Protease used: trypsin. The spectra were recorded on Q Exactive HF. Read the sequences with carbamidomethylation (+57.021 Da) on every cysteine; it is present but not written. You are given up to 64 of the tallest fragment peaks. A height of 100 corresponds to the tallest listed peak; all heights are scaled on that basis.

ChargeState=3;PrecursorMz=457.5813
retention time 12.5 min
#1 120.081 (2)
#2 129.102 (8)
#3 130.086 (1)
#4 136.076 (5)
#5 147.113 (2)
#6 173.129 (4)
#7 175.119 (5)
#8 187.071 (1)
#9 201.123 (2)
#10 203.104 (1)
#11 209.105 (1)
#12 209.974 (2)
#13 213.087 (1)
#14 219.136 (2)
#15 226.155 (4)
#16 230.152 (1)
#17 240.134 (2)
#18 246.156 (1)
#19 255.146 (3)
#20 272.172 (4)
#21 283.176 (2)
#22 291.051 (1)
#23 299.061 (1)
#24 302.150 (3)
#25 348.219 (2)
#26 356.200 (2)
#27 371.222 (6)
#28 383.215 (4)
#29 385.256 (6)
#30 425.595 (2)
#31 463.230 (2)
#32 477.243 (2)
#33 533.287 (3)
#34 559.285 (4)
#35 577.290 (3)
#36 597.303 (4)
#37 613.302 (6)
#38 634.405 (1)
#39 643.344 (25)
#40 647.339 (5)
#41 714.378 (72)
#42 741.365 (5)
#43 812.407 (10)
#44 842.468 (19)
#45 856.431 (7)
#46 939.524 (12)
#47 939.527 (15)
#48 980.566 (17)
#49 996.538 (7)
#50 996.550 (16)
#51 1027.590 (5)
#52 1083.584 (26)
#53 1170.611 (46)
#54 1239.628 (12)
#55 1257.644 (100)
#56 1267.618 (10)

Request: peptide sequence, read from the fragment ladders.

Precursor m/z 457.5813 at 3+ works out to 1369.722 Da neutral mass.

y series, reading in from the C-terminus, initial value water plus a proton (19.018):
y1 175.119: +156.101 = R
y2 272.172: +97.053 = P
y3 385.256: +113.084 = L/I
y5 643.344: +258.088 = possibly E + E
y6 714.378: +71.034 = A
y7 842.468: +128.090 = K
y8 939.527: +97.059 = P
y9 996.550: +57.023 = G
y10 1083.584: +87.034 = S
y11 1170.611: +87.027 = S
y12 1257.644: +87.033 = S
What remains between the final y ion and the whole peptide (MH+)? 113.09 = L/I

From these steps alone: LSSSGPKA<gap 258.088>LPR. Leu and Ile weigh the same, so both are written L.

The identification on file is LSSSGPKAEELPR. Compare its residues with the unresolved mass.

258.088 = EE (calculated 258.085)
Its calculated mass is 1369.720 Da, and the precursor gives 1369.722.

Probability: 0.99
Peak labels: y1 = 175.12 | y2 = 272.17 | y3 = 385.26 | y5 = 643.34 | y6 = 714.38 | y7 = 842.47 | y8 = 939.53 | y9 = 996.55 | y10 = 1083.58 | y11 = 1170.61 | y12 = 1257.64 | b2 = 201.12 | y2-NH3 = 255.15 | y10-H2O++ = 533.29 | y11-NH3++ = 577.29 | y12-H2O = 1239.63 | a2 = 173.13 | internal PK = 226.16 | internal GPK = 283.18